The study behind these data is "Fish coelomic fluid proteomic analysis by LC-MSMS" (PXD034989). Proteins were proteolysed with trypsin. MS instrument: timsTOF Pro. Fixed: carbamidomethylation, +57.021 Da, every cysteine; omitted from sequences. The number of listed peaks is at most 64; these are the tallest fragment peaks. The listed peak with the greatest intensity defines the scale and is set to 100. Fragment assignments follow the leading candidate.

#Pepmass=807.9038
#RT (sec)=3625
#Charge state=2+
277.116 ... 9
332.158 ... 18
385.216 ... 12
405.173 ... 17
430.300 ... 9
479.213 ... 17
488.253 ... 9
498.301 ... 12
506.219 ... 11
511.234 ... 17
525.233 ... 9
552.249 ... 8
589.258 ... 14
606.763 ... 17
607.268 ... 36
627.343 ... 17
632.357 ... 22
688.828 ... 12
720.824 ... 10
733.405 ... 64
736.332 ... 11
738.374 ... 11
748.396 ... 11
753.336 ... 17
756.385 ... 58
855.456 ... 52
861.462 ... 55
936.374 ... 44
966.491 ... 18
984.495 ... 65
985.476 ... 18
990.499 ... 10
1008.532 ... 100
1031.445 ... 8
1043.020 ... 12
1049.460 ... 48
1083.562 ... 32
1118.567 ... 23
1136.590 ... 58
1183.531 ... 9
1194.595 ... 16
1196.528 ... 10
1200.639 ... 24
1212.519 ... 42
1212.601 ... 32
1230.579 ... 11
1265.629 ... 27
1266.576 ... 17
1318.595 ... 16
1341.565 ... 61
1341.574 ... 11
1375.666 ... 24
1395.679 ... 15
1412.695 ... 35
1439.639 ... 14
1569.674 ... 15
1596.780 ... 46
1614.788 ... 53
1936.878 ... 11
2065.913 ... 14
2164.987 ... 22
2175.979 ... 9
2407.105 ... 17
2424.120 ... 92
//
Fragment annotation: 1008.532: y9+, 733.405: y7+, 1136.590: y10+, 861.462: y8+, 1614.788: precursor+, 607.268: b5+, 1412.695: y12+, 1265.629: y11+, 632.357: y6+, 332.158: b3-H2O+, 405.173: FEQ internal, 479.213: b4+, 1395.679: y12-NH3+, 589.258: b5-H2O+, 506.219: TFEQ internal, 736.332: b6-H2O+, 430.300: y4+
Likeliest peptide: TTFEQFQTSDLAVK
Reliability: confident
PTMs: none | Chemical formula: C72H111N17O25 | Matched intensity: 34% | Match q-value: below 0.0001 | Protein: Uncharacterized protein (apoc1, A0A8D0DBZ1) | Protein positions: 84-97 | Observed mass: 1613.793 Da | Order not shown by the fragments: S9-D10, L11-K14
Further peaks fit a co-eluting peptide: MKVEGDM[Oxidation]EIYEVEVEELHTK (3+), giving 385.216: y3+, 488.253: b4+, 498.301: y4+, 627.343: y5+, 756.385: y6+, 855.456: y7+, 936.374: b8+, 984.495: y8+, 1049.460: b9+, 1083.562: y9+, 1212.519: b10+, 1212.601: y10+, 1341.565: b11+, 1375.666: y11+, 1569.674: b13+, 1936.878: y16+, 2065.913: y17+, 2164.987: y18+